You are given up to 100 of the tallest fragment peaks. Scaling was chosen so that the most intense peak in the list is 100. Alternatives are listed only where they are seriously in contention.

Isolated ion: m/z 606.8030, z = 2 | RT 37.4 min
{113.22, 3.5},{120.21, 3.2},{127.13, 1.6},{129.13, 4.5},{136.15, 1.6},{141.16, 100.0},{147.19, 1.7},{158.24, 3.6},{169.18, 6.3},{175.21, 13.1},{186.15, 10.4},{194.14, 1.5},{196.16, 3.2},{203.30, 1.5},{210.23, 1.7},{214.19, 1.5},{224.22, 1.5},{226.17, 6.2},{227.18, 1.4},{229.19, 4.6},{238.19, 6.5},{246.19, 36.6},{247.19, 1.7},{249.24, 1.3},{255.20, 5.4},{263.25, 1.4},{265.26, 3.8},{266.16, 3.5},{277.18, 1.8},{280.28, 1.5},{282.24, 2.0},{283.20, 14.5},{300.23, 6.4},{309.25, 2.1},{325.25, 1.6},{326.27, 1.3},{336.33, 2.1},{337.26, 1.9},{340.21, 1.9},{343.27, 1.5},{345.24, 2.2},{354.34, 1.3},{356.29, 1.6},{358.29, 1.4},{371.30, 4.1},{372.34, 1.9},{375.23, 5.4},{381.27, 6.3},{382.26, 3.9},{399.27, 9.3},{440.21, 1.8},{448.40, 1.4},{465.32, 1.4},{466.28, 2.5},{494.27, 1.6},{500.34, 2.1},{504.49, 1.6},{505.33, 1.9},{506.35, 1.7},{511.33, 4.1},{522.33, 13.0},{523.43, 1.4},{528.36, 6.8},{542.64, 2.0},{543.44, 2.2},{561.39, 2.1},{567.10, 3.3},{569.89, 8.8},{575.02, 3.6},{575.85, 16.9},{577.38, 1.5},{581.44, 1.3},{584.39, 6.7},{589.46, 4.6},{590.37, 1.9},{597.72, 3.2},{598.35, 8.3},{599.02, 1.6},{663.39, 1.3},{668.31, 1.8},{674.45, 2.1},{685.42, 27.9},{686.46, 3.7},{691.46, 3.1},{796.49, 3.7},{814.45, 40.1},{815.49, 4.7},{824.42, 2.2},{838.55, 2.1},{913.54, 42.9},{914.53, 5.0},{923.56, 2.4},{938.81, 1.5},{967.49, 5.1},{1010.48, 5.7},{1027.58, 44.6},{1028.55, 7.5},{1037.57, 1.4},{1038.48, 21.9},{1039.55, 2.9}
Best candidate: K[Carbamidomethyl]NVEYFEAR
Reliability: 80%
Other candidates: [Carbamidomethyl]-KNVEYFEAR - 10%
Observed mass: 1211.591 Da
Identified fragments under the best match: immonium F at 120.21 | y1 at 175.21 | y2-NH3 at 229.19 | y2 at 246.19 | b2-H2O at 282.24 | b2-NH3 at 283.20 | b2 at 300.23 | a3 at 371.30 | y3 at 375.23 | b3-H2O at 381.27 | b3 at 399.27 | a4 at 500.34 | b4-NH3 at 511.33 | y4 at 522.33 | y4 13C at 523.43 | b4 at 528.36 | b5-NH3 at 674.45 | y5 at 685.42 | y5 13C at 686.46 | b5 at 691.46 | y6-H2O at 796.49 | y6 at 814.45 | y6 13C at 815.49 | b6 at 838.55 | y7 at 913.54 | y7 13C at 914.53 | b7 at 967.49 | y8 at 1027.58 | y8 13C at 1028.55 | b8 at 1038.48 | b8 13C at 1039.55

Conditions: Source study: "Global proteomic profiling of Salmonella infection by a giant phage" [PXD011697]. Proteins were subjected to digestion with trypsin. Instrument: Orbitrap Fusion Lumos. Fragments were measured at unit resolution, so match them within 0.5 m/z.